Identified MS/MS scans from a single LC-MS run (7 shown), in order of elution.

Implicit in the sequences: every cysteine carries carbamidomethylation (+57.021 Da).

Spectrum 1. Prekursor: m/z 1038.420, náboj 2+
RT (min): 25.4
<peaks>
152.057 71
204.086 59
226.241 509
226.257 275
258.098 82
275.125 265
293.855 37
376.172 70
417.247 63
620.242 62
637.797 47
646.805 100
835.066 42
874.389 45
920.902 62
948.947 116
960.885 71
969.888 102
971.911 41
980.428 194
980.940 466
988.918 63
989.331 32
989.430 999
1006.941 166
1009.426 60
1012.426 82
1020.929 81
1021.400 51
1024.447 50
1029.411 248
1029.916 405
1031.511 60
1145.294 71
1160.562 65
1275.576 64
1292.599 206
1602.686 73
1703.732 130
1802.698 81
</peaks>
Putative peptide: HHTEDT[Phospho]DENTQAAEIER
Match confidence: very high
Bond coverage: 8 of 16
Neutral mass: 2074.825 Da
Ions assigned: 989.430 = parent-H3PO4²⁺; 1029.916 = parent-H2O²⁺ isotope; 275.125 = b2; 1029.411 = parent-H2O²⁺; 1703.732 = y15-H3PO4; 969.888 = y16²⁺; 1602.686 = y14-H3PO4; 960.885 = y16-H2O²⁺; 376.172 = b3; 1160.562 = y10; 1275.576 = y11; 417.247 = y3; 620.242 = b5; 920.902 = y16-H3PO4²⁺; 1031.511 = y9

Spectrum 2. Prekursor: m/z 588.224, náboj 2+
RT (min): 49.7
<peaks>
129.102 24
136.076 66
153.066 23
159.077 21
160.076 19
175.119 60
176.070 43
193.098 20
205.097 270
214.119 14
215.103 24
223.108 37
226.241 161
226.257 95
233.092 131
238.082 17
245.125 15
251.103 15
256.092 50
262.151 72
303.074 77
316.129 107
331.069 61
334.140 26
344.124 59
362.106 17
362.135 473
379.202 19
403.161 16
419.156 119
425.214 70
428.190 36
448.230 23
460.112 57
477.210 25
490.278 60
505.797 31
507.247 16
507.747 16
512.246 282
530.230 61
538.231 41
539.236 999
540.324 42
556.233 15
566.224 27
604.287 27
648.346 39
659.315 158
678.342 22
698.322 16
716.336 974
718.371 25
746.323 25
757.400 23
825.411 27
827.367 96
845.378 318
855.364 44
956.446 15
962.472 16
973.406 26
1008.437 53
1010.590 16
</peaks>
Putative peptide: S[Phospho]YEGFSYSR
Match confidence: very high
Bond coverage: 8 of 8
Neutral mass: 1174.433 Da
Ions assigned: 539.236 = parent-H3PO4²⁺; 716.336 = y6; 362.135 = b3-H3PO4; 845.378 = y7; 512.246 = y4; 205.097 = int GF; 659.315 = y5; 233.092 = b2-H3PO4; 419.156 = b4-H3PO4; 316.129 = int EGF-H2O; 827.367 = y7-H2O; 303.074 = a2; 262.151 = y2; 425.214 = y3; 136.076 = imm. Y; 331.069 = b2; 175.119 = y1; 460.112 = b3; 1008.437 = y8; 223.108 = int SY-CO; 566.224 = b5-H3PO4; 334.140 = int EGF; 698.322 = y6-H2O; 245.125 = y2-NH3; 251.103 = int SY

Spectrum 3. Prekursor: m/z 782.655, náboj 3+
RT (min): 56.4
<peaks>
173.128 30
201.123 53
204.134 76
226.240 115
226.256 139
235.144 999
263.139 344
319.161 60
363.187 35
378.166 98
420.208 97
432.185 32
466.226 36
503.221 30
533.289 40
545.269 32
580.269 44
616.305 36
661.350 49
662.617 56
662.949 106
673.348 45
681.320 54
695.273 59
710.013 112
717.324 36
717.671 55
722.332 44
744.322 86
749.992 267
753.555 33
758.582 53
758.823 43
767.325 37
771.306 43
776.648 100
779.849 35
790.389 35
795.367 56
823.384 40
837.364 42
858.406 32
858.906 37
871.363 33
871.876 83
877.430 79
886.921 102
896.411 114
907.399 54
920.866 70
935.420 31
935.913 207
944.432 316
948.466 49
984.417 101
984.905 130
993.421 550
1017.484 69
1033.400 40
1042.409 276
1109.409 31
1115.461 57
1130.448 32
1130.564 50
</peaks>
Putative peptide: YVDGAS[Phospho]DDSKLS[Phospho]ASEQLGSEK
Match confidence: very high
Bond coverage: 14 of 20
Neutral mass: 2344.943 Da
Ions assigned: 235.144 = a2; 993.421 = y19-H3PO4²⁺; 263.139 = b2; 1042.409 = y19²⁺; 749.992 = parent-H3PO4³⁺; 935.913 = y18-H3PO4²⁺; 984.905 = y18²⁺; 776.648 = parent-H2O³⁺; 378.166 = b3; 420.208 = y4; 871.876 = y16-H3PO4²⁺; 877.430 = y8; 920.866 = y16²⁺; 1017.484 = y10-H3PO4; 695.273 = y19³⁺; 1115.461 = y10; 907.399 = y17-H3PO4²⁺; 1130.564 = y11-H3PO4; 948.466 = y9; 661.350 = y6; 673.348 = y13-H3PO4²⁺; 722.332 = y13²⁺; 837.364 = y15²⁺; 533.289 = y5; 1033.400 = y19-H2O²⁺; 466.226 = y9-NH3²⁺; 779.849 = y14²⁺; 363.187 = y3; 790.389 = y7

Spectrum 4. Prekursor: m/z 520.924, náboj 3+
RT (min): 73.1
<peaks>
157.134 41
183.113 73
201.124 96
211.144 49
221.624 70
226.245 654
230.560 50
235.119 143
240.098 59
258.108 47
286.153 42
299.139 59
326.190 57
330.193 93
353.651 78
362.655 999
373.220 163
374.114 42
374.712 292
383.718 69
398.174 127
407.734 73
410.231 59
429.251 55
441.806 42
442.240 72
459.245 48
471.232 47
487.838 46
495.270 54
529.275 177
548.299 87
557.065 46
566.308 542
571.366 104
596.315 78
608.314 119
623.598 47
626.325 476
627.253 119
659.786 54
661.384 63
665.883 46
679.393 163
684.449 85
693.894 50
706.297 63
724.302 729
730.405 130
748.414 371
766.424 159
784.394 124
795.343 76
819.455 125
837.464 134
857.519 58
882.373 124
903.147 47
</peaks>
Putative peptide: HPLFAISAPSS[Phospho]PTR
Match confidence: very high
Bond coverage: 8 of 13
Neutral mass: 1559.750 Da
Ions assigned: 362.655 = y6²⁺; 724.302 = y6; 566.308 = b5; 626.325 = y6-H3PO4; 748.414 = b7-H2O; 374.712 = b7-H2O²⁺; 529.275 = y5-H3PO4; 679.393 = b6; 373.220 = y3; 766.424 = b7; 235.119 = b2; 837.464 = b8; 398.174 = y7²⁺; 819.455 = b8-H2O; 784.394 = y8-H3PO4; 882.373 = y8; 627.253 = y5; 201.124 = int IS; 330.193 = b3-H2O; 548.299 = b5-H2O; 353.651 = y6-H2O²⁺; 795.343 = y7; 183.113 = int IS-H2O; 442.240 = y4-H3PO4; 221.624 = y4-H3PO4²⁺; 383.718 = b7²⁺; 661.384 = b6-H2O; 706.297 = y6-H2O; 410.231 = b8-H2O²⁺; 429.251 = int PLFA; 495.270 = b4; 211.144 = int PL

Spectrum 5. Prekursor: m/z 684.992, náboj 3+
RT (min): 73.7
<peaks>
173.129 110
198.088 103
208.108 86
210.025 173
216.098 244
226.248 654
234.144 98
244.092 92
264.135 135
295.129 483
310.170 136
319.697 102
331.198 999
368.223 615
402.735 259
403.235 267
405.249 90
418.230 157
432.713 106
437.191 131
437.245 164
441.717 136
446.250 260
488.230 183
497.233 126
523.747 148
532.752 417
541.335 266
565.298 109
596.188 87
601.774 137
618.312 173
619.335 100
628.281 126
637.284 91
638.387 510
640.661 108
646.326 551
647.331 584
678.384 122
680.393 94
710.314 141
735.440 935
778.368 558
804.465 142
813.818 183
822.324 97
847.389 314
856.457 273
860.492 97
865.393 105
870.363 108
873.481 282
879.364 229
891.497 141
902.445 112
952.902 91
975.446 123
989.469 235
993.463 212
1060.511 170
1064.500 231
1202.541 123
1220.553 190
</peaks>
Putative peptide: LRS[Phospho]PLMSQASS[Phospho]PPPLPSK
Match confidence: very high
Bond coverage: 12 of 17
Neutral mass: 2051.954 Da
Ions assigned: 331.198 = y3; 735.440 = y7; 368.223 = y7²⁺; 647.331 = b5; 778.368 = b6; 638.387 = y6; 532.752 = b9²⁺; 847.389 = b7-H2O; 403.235 = y8-H3PO4²⁺ isotope; 541.335 = y5; 446.250 = y9-H3PO4²⁺; 402.735 = y8-H3PO4²⁺; 216.098 = int SQ; 989.469 = y9; 1064.500 = b9; 993.463 = b8; 1220.553 = b11-H3PO4; 488.230 = b8-H2O²⁺; 1060.511 = y10; 523.747 = b9-H2O²⁺; 804.465 = y8-H3PO4; 891.497 = y9-H3PO4; 437.191 = b3; 497.233 = b8²⁺; 975.446 = b8-H2O; 902.445 = y8; 865.393 = b7; 198.088 = int SQ-H2O; 319.697 = y6²⁺; 619.335 = a5; 234.144 = y2; 680.393 = b6-H3PO4; 405.249 = int PPPL

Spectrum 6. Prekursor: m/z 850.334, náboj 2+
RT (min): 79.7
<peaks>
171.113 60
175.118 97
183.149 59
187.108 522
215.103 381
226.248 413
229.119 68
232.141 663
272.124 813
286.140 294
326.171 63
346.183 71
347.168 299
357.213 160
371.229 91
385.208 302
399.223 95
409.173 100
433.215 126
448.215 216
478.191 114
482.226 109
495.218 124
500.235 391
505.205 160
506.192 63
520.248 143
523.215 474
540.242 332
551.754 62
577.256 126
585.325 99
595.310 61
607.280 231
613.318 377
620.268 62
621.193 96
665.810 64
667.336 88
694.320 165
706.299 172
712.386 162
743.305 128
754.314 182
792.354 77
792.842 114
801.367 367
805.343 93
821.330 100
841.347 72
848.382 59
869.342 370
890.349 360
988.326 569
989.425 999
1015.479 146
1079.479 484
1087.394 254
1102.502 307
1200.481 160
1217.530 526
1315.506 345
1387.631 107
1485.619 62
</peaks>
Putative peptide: [Gln->pyro-Glu]-QLS[Phospho]DNPLDM[Oxidation]SSSNGR
Match confidence: very high
Bond coverage: 9 of 14
Neutral mass: 1698.653 Da
Ions assigned: 232.141 = y2; 1079.479 = y10; 523.215 = b5-H3PO4; 869.342 = y8; 540.242 = y10²⁺; 607.280 = y6; 754.314 = y7; 1015.479 = y10-CH4SO; 520.248 = y5; 433.215 = y4; 409.173 = b4-H3PO4; 175.118 = y1; 621.193 = b5; 805.343 = y8-CH4SO; 346.183 = y3; 326.171 = int PLD; 620.268 = b6-H3PO4; 848.382 = b8-H3PO4

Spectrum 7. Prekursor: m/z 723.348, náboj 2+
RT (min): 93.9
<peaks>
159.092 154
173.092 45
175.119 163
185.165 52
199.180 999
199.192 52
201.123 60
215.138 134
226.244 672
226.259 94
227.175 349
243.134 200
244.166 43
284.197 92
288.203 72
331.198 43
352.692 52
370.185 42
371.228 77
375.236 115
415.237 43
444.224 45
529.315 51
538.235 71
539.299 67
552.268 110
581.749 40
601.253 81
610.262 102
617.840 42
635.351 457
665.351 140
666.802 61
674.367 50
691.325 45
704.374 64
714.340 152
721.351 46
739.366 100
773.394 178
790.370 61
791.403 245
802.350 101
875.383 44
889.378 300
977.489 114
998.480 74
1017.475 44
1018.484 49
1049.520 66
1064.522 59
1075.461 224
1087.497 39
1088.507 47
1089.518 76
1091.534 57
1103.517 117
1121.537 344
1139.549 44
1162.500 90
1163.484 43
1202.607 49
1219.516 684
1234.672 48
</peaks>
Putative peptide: LIGSWSS[Phospho]PYSLR
Match confidence: very high
Bond coverage: 10 of 11
Neutral mass: 1444.681 Da
Ions assigned: 199.180 = a2; 1219.516 = y10; 635.351 = y5; 227.175 = b2; 1121.537 = y10-H3PO4; 889.378 = y7; 791.403 = y7-H3PO4; 1075.461 = y8; 175.119 = y1; 159.092 = imm. W; 714.340 = parent-H2O²⁺; 375.236 = y3; 977.489 = y8-H3PO4; 610.262 = y10²⁺; 802.350 = y6; 284.197 = b3; 1162.500 = y9; 601.253 = y10-H2O²⁺; 371.228 = b4; 288.203 = y2; 538.235 = y8²⁺; 539.299 = b5-H2O; 704.374 = y6-H3PO4; 666.802 = y11²⁺; 201.123 = int SL; 1064.522 = y9-H3PO4; 352.692 = y6-H3PO4²⁺; 444.224 = int IGSW; 581.749 = y9²⁺

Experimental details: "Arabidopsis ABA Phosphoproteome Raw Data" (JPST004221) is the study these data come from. The sample was obtained from Arabidopsis thaliana. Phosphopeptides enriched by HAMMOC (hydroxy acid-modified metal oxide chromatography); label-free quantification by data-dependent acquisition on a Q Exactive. Sample details: strain: Col-0; genotype: wild type; material: root; treatment: abscisic acid (ABA); dose: 50 µM; time: 0 min; extract: phosphopeptide enrichment (HAMMOC). Proteolytic enzyme: trypsin. Peptides were fragmented with HCD and the spectra were recorded on Q Exactive.